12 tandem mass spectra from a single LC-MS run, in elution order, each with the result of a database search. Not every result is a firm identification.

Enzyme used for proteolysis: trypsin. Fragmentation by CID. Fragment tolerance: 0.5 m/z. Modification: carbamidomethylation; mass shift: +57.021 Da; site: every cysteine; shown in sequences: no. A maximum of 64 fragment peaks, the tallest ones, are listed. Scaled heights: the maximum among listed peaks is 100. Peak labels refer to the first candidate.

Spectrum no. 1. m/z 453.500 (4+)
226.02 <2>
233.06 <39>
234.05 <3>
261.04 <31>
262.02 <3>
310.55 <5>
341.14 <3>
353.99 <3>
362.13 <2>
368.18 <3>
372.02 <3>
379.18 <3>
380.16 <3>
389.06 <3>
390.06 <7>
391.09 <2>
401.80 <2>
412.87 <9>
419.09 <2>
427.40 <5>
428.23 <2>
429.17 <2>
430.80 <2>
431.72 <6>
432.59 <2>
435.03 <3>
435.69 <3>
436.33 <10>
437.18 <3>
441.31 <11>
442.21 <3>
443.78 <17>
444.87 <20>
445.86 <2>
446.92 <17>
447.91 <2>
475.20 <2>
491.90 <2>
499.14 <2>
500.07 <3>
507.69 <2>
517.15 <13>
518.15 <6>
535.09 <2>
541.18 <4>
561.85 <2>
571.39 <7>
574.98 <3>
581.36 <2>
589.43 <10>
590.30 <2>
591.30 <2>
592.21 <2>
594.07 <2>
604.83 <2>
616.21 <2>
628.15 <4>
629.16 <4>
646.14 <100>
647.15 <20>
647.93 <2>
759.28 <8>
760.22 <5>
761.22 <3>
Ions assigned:
759.28	b6-H2O
517.15	b4 or y4
760.22	b6-H2O iso1
ID: DCLKLM(ox)KYLLEQLK
Confidence in the match: 95%
Calculated mass: 1809.9733 Da; Matched intensity: 6%

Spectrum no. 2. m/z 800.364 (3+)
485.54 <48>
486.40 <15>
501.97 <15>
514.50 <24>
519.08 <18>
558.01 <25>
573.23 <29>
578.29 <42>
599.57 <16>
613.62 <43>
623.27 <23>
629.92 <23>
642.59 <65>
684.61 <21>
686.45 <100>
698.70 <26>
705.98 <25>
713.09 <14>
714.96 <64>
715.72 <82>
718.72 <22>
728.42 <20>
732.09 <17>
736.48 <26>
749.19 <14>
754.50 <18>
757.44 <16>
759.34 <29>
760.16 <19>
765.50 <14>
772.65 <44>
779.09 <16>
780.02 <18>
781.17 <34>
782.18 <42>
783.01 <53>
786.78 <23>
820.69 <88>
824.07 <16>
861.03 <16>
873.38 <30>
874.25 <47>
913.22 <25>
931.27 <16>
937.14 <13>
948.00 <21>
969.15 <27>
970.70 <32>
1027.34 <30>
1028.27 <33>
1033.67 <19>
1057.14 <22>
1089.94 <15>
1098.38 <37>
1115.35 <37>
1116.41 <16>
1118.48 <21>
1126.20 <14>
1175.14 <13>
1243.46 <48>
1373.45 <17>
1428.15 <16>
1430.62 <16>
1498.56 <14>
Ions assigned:
1028.27	y9
642.59	y11²⁺ +QK
874.25	y15²⁺
1115.35	b9
1243.46	b10 +Q
686.45	b11²⁺ +K
714.96	b12²⁺ +G
519.08	b4-H2O
1098.38	b9-NH3
705.98	b12-H2O²⁺
1116.41	b9 iso1
ID: CSECDKSFTQKGSLSIHQMR
Confidence in the match: 35%

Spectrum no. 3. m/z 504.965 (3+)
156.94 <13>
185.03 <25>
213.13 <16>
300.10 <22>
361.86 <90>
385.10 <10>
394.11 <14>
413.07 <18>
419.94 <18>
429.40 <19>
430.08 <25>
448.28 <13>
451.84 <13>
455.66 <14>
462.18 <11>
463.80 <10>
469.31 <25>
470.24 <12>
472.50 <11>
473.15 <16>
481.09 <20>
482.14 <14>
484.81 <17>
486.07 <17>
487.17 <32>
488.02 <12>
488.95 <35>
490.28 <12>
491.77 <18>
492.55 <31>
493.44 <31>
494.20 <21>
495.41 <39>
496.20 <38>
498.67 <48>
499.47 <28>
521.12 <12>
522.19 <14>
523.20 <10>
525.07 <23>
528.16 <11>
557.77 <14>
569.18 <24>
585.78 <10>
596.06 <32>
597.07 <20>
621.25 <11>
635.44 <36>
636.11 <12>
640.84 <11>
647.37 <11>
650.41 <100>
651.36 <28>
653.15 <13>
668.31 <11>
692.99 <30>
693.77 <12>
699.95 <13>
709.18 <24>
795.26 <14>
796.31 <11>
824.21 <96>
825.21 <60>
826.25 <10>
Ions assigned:
569.18	y5
668.31	y6 +V
692.99	y13²⁺
585.78	b11²⁺
635.44	b12²⁺ +V
ID: KPEAPPPKVPEVPK
Confidence in the match: 95%
Alternatives: KPEPPPAKVPEVPK (prob. 5%)
Calculated mass: 1511.8712 Da; Matched intensity: 8%

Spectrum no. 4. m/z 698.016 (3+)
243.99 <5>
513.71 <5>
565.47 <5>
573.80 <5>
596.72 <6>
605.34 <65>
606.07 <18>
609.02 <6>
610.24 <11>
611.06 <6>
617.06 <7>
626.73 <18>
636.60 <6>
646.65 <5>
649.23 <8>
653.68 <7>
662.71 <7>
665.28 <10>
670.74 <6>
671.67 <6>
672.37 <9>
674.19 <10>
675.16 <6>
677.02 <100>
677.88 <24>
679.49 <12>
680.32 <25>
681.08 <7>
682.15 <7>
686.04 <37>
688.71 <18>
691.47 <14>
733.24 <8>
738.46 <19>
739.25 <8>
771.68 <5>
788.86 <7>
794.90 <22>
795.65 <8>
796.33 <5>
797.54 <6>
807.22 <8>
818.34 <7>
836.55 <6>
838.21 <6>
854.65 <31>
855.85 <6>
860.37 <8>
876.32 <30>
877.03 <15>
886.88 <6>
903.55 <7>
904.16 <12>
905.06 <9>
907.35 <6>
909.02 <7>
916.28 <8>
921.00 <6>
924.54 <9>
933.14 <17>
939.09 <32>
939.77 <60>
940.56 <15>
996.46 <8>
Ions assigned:
796.33	y7
933.14	y16²⁺
680.32	b6
836.55	b14²⁺
665.28	y6-H2O
649.23	b11²⁺ or y11²⁺
ID: RAVSHEDQFLLLDFHAHG
Confidence in the match: 90%
Calculated mass: 2091.0286 Da; Matched intensity: 8%

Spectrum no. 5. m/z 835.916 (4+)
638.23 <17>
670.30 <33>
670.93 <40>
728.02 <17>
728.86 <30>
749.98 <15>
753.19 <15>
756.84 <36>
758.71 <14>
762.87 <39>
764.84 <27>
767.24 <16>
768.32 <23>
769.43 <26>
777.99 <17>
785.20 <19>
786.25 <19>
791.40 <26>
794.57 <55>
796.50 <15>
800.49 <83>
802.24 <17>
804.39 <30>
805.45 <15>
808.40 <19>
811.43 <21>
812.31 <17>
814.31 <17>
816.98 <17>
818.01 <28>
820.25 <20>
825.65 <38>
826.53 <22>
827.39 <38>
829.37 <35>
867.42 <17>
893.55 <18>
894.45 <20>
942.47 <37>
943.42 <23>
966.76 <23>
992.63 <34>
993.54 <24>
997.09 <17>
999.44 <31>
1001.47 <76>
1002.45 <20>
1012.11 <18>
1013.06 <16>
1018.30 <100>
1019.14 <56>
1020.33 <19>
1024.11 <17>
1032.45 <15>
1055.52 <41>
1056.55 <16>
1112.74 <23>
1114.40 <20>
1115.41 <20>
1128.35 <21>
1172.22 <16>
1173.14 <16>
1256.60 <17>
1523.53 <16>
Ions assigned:
829.37	y8
942.47	y9 +L
1055.52	y10 +L
670.30	y12²⁺ +FH
728.02	y13²⁺ +D
966.76	y17²⁺
1024.11	y18²⁺ +D
999.44	y28³⁺
1018.30	y29³⁺ +G
1001.47	b19²⁺
762.87	b21³⁺ +FH
800.49	b22³⁺ +L
1256.60	b23²⁺ +L
811.43	y8-H2O
943.42	y9 iso1
1056.55	y10 iso1
ID: CQGGNNAGHTVVVDGKEYDFHLLPSGIINTK
Confidence in the match: 90%
Calculated mass: 3339.6306 Da; Matched intensity: 36%

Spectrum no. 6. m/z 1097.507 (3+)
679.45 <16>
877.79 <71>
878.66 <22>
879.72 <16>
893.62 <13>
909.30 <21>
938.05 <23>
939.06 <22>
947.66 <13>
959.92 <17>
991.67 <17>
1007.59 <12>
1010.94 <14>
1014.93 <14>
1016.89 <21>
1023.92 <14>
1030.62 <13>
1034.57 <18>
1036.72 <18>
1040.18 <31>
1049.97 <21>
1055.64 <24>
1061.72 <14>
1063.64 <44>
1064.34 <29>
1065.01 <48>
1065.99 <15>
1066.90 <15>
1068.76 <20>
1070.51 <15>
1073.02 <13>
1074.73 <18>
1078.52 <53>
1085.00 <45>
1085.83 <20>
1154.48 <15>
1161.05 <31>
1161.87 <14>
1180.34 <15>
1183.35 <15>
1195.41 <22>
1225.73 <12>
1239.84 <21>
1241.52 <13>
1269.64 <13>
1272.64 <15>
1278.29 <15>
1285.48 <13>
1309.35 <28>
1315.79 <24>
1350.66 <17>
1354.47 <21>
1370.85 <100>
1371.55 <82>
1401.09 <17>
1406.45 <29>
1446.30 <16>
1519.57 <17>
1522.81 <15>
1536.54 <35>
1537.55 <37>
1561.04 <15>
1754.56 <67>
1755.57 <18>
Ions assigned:
1183.35	y10
1754.56	y15
877.79	y15²⁺
991.67	y17²⁺ +QV
1161.05	y20²⁺ +PLE
1354.47	y23²⁺ +LLC
1537.55	y26²⁺ +EHT
1180.34	b10
1536.54	b13 +EQV
1010.94	b17²⁺
1519.57	b13-NH3
1309.35	b11 or b22²⁺
1755.57	y15 iso1
ID: ESEHTLLCPLEQVPCLNSEYGCPLSMAR
Confidence in the match: 90%
Calculated mass: 3289.4876 Da; Matched intensity: 25%

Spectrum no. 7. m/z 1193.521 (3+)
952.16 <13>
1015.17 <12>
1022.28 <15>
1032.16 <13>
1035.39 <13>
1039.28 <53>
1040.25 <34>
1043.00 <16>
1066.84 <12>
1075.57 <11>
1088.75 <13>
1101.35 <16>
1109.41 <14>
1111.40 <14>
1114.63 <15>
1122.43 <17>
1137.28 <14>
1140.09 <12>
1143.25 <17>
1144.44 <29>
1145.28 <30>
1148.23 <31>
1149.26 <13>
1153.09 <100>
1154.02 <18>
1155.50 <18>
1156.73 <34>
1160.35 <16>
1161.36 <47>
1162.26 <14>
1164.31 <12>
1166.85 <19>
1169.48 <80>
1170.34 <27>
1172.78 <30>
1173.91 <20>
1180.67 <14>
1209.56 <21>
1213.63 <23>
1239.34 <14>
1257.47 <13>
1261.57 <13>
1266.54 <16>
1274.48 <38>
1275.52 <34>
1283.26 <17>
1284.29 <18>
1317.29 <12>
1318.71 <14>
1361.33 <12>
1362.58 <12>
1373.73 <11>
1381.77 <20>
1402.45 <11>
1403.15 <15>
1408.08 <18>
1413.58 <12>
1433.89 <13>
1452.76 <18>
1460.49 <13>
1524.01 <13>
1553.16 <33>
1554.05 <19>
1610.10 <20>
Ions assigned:
1039.28	y8
1283.26	y10 +MI
1109.41	y18²⁺
1153.09	y19²⁺ +S
1209.56	y20²⁺ +L
1161.36	b10
1274.48	b11 +L
1148.23	b20²⁺
1610.10	b27²⁺
1040.25	y8 iso1
1162.26	b10 iso1
1275.52	b11 iso1
ID: QFTGPEIQFLLSCSEADENEMINCEEFANR
Confidence in the match: 60%

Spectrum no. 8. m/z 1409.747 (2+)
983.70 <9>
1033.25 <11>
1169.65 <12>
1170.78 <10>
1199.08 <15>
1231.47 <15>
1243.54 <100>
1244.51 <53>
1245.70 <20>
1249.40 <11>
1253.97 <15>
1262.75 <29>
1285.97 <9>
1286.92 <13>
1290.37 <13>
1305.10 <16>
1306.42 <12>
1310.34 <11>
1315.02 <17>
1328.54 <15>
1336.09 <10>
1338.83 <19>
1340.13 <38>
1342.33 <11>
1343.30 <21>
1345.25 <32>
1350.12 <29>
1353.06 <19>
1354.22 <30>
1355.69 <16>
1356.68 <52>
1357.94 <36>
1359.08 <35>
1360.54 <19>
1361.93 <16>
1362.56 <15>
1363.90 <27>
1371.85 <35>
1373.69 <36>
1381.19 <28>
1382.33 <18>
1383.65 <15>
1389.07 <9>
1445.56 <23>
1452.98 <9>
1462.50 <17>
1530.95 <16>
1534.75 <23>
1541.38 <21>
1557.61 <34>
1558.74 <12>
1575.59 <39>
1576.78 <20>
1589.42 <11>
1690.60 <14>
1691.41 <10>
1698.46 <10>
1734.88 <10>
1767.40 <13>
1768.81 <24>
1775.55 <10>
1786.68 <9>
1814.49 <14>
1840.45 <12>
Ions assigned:
1243.54	y11
1356.68	y12 +I
1462.50	b13
1575.59	b14 +I
1445.56	b13-NH3
1033.25	y9 or b9
1768.81	b16-NH3 or y16-NH3
1244.51	y11 iso1
1576.78	b14 iso1
ID: NPTLFIFAENDTVIPLEQVSTLTQK
Confidence in the match: 90%
Calculated mass: 2817.4800 Da; Matched intensity: 26%

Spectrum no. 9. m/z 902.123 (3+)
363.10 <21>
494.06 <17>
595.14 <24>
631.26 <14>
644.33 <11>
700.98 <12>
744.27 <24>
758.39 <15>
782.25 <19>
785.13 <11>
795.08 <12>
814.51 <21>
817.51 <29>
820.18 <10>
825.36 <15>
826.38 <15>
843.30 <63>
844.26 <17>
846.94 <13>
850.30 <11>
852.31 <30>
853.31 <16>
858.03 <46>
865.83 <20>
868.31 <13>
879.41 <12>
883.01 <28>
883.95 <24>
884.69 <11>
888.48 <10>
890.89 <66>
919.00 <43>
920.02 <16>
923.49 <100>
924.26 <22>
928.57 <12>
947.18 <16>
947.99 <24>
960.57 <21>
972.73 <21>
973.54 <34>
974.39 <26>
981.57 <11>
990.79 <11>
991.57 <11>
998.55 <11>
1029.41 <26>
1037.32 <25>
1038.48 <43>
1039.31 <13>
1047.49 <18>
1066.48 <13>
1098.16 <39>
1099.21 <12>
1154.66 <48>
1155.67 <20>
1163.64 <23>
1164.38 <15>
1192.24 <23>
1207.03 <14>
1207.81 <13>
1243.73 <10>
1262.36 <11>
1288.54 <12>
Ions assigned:
363.10	y3 +SEK
868.31	y8
865.83	y16²⁺
1037.32	y19²⁺ +LVM
631.26	b6
744.27	b7 +L
843.30	b8 +V
1288.54	b12
826.38	b15²⁺ +YSL
919.00	b17²⁺ +NA
1047.49	b20²⁺ +GSL
1098.16	b21²⁺ +T
850.30	y8-H2O
825.36	b8-H2O
817.51	b15-H2O²⁺
1038.48	b20-H2O²⁺
844.26	b8 iso1
ID: TTSDLLLVMSNLYSLNAGSLTM(ox)SEK
Confidence in the match: 85%
Calculated mass: 2703.3347 Da; Matched intensity: 30%

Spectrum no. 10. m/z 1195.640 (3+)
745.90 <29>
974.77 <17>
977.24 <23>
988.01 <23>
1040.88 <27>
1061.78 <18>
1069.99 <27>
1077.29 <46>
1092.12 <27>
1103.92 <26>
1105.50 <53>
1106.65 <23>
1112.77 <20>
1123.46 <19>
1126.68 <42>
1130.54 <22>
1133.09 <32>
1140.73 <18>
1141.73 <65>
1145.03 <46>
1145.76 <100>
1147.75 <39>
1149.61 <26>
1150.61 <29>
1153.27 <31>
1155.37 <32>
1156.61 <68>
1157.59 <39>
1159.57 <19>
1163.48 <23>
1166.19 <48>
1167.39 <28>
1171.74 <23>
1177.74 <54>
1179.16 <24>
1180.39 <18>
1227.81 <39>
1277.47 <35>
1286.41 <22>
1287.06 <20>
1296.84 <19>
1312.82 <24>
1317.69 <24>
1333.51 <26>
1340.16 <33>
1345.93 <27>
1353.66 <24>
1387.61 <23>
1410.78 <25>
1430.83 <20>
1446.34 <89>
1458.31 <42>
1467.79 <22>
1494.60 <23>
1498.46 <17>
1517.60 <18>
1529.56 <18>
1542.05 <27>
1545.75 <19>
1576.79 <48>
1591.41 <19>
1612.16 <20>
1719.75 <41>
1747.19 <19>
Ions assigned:
1163.48	y11
1333.51	y13 +GL
1517.60	y15 +AI
1153.27	y32³⁺
1345.93	b12
1069.99	b19²⁺
1126.68	b20²⁺ +I
1155.37	b21²⁺ +G
1340.16	b25²⁺
1719.75	b32²⁺
ID: QVVDSAYEVIKLKGYTSWAIGLSVADLAESIMK
Confidence in the match: 90%
Calculated mass: 3583.8848 Da; Matched intensity: 15%

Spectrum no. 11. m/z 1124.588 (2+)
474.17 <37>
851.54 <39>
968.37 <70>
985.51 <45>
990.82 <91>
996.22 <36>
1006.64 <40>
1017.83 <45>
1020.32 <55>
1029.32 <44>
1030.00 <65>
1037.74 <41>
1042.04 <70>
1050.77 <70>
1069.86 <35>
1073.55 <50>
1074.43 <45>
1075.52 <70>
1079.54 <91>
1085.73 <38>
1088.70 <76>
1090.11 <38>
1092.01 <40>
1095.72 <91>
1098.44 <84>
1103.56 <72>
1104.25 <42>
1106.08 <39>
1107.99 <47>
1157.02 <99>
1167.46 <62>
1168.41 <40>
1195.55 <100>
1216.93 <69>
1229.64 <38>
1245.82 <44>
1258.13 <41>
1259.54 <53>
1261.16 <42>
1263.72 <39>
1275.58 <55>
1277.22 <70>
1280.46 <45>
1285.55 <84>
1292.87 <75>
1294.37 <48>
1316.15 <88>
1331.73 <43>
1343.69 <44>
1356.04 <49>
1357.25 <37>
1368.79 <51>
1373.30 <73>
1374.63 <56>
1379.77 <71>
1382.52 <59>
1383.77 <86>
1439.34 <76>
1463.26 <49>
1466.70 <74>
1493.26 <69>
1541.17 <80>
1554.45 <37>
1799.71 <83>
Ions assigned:
474.17	y3 +LWR
1020.32	y8
1167.46	y9 +F
1280.46	y10 +L
968.37	b9
1343.69	b12 +LFD
1168.41	y9 iso1
ID: LLLAEVDTLLFDCDGVLWR
Confidence in the match: 90%
Calculated mass: 2247.1609 Da; Matched intensity: 9%

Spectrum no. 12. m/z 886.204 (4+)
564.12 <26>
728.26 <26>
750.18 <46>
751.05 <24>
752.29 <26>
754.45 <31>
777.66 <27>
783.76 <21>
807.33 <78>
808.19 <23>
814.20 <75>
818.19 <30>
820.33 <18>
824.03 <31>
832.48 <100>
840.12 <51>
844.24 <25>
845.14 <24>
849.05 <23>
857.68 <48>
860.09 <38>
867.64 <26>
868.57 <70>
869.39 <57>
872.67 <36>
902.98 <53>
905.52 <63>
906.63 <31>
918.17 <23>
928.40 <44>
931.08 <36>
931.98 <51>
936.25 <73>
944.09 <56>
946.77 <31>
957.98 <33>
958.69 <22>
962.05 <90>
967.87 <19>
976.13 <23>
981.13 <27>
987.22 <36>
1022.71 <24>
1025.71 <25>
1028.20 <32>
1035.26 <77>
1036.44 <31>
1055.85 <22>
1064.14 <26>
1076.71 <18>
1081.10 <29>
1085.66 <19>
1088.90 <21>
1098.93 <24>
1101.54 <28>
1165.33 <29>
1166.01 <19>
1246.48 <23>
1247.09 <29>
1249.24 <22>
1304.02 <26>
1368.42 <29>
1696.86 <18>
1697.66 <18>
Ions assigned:
564.12	y4
750.18	y6 +GE
807.33	y7 +G
936.25	y8 +E
1696.86	b15
849.05	b15²⁺
905.52	b16²⁺ +I
962.05	b17²⁺ +L
1165.33	b20²⁺ +FME
1247.09	b21²⁺ +Y
1304.02	b22²⁺ +I
1368.42	b23²⁺ +E
728.26	b6-NH3 or b13²⁺
1101.54	a10 or b19²⁺
751.05	y6 iso1
808.19	y7 iso1
ID: NLIQLYAAIETSHEIILFMEYIEGGELFER
Confidence in the match: 90%
Calculated mass: 3540.7851 Da; Matched intensity: 28%